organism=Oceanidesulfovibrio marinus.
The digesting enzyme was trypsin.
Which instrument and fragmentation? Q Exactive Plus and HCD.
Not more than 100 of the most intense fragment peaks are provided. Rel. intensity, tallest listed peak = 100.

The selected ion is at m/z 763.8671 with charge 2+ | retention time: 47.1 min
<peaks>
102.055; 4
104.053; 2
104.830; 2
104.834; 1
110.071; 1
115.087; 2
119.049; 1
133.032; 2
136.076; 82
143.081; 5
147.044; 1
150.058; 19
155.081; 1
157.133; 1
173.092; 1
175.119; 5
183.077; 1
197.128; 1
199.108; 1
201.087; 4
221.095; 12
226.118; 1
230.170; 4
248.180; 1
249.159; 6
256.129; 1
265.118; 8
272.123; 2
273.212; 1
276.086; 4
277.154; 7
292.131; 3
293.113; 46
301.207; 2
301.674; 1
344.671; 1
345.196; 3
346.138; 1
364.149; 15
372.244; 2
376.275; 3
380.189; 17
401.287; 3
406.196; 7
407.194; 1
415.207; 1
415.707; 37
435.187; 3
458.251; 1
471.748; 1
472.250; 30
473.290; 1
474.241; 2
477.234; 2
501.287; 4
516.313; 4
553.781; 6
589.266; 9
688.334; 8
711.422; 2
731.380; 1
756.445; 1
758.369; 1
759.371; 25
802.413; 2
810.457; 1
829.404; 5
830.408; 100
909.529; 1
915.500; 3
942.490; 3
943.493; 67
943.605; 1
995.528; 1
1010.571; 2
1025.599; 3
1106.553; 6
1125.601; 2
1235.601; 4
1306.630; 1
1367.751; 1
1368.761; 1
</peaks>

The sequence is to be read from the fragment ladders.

The precursor's neutral mass is 1525.720 Da, given m/z 763.8671 and charge 2+.

y series, read from the C-terminus, starting from water plus a proton (19.018):
y1 150.058: +131.040 = M
y2 221.095: +71.037 = A
y3 292.131: +71.036 = A
Going from the last y ion to the whole peptide (MH+): 1234.60 = an unresolved gap

b ladder (N-terminus first), start = proton (1.007):
b1 345.196: +344.189 = D with the terminal +229.16
b2 474.241: +129.045 = E
b3 589.266: +115.025 = D
b4 688.334: +99.068 = V
b5 759.371: +71.037 = A
b6 830.408: +71.037 = A
b7 943.493: +113.085 = L/I
b8 1106.553: +163.060 = Y
b9 1235.601: +129.048 = E
b10 1306.630: +71.029 = A
Final b -> MH+ less water: 202.09 = a gap consistent with A + M, or T + T

The matching sequence is [+229.1629]-DEDVAAIYEAAM, which has a calculated mass of 1525.717 Da. Telling L from I takes more than these masses.

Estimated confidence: confident, 99%
Assigned peaks: immonium E at 102.055, immonium M at 104.053, int AA-CO at 115.087, immonium Y at 136.076, int AA at 143.081, y1 at 150.058, int EA-CO at 173.092, int EA-H2O at 183.077, int EA at 201.087, y2 at 221.095, cleaved tag at 230.170, int IY-CO at 249.159, int YE-CO at 265.118, int EAA at 272.123, int IY at 277.154, y3 at 292.131, int YE at 293.113, b1 at 345.196, int YEA-H2O at 346.138, int YEA at 364.149, int IYE at 406.196, int YEAA at 435.187, b2 at 474.241, int AIYE at 477.234, b3 at 589.266, b4 at 688.334, a5 at 731.380, b5 at 759.371, a6 at 802.413, b6 at 830.408, a7 at 915.500, b7 at 943.493, b8 at 1106.553, b9 at 1235.601, b10 at 1306.630
Likely co-fragmented peptide: [+229.1629]-AAEPLIADDLLR (2+), giving y1 at 175.119, b2 at 372.244, y3 at 401.287, b3 at 501.287, y4 at 516.313, b5 at 711.422, b8 at 1010.571, y9 at 1025.599, b9 at 1125.601